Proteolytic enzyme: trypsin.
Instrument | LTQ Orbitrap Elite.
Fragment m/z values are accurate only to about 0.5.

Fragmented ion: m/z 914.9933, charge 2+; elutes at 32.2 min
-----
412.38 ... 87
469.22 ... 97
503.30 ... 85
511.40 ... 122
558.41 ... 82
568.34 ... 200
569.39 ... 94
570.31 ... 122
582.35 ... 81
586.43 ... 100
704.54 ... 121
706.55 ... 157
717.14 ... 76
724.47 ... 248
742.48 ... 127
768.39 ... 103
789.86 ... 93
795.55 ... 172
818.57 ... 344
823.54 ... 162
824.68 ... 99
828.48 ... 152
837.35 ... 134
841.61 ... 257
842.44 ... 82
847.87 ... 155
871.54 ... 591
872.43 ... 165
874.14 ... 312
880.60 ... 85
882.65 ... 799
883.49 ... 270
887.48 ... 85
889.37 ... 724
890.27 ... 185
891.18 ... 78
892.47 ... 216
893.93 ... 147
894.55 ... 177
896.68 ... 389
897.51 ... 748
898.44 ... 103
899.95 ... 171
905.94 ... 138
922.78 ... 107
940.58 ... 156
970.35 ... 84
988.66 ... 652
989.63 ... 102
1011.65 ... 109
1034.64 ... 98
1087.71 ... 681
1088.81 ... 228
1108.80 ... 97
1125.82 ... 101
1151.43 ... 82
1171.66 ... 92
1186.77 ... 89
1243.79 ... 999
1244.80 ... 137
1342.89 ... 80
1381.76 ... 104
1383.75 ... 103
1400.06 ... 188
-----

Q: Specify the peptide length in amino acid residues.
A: Its length is 20 residues.

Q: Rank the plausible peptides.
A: VGGSEGVGVVVANNGSSVIK
Match probability: 0.99

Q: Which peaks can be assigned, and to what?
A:
ion	m/z
y7	704.54
y8	818.57
y10	988.66
y11	1087.71
y12	1186.77
y13	1243.79
y14	1342.89
b7	586.43
b9	742.48
b10	841.61
b11	940.58
b12	1011.65
b13	1125.82
b16	1383.75
y9-H2O	871.54
b5-H2O	412.38
b6-H2O	469.22
b7-H2O	568.34
b9-H2O	724.47
b10-H2O	823.54
a7	558.41
p-H2O++	905.94
b7-H2O 13C	569.39
b10-H2O 13C	824.68
b10 13C	842.44
y9-H2O 13C	872.43
y10 13C	989.63
y11 13C	1088.81
y13 13C	1244.80

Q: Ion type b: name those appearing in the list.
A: b7, b9, b10, b11, b12, b13 and b16.

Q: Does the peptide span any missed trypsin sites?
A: There are none.

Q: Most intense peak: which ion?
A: The peak at m/z 1243.79 is assigned to y13, which represents the last 13 residues (GVVVANNGSSVIK), charge 1+.